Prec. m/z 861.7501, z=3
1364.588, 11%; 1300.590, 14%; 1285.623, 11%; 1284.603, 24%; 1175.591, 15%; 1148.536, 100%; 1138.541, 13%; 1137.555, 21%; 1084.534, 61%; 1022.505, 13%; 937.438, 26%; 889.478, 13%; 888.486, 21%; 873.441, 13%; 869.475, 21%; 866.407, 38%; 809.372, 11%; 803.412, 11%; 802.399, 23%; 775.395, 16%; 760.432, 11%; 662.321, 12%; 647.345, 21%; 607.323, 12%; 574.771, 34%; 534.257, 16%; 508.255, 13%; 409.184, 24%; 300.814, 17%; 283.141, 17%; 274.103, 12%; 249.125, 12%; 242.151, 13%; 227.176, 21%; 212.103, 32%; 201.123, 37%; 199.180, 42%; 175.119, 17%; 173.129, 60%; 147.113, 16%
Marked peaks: 173.129: int. IS-CO; 175.119: y1; 199.180: a2; 201.123: int. IS; 212.103: int. PN; 227.176: b2; 242.151: int. IGA; 274.103: int. SGE; 283.141: int. PNA; 409.184: y3; 508.255: y4; 574.771: y11++; 607.323: y5; 647.345: b6; 760.432: b7; 809.372: y7; 866.407: y8; 873.441: y9-CH4SO; 888.486: b9; 937.438: y9; 1084.534: y11-CH4SO; 1148.536: y11; 1364.588: y13
Interpretation: LISGEFIGALAM[+15.9949]SEPNAGSDVVSM[+15.9949]R, probability 99%
Mass error: -2.8 ppm
Intensity explained: 71%
Bonds covered: 13 of 24
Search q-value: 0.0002
From protein: Isovaleryl-CoA dehydrogenase, mitochondrial (Ivd, P12007)
Residues: 154-178
Taxon: Rattus norvegicus
Order not shown by the fragments: S3-F6, G8-A9, L10-M12, S13-E14, P15-N16, S19-D20, S23-M24

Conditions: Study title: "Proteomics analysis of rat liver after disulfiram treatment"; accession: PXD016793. The sample material stems from Rattus norvegicus. Recorded for this sample: strain: Sprague-Dawley; material: liver; treatment: none (standard diet alone); dose: 0 mg/kg body weight; medium: standard diet; time: 12 weeks. Digestion of the proteins employed trypsin. Instrument = Q Exactive; fragmentation = HCD.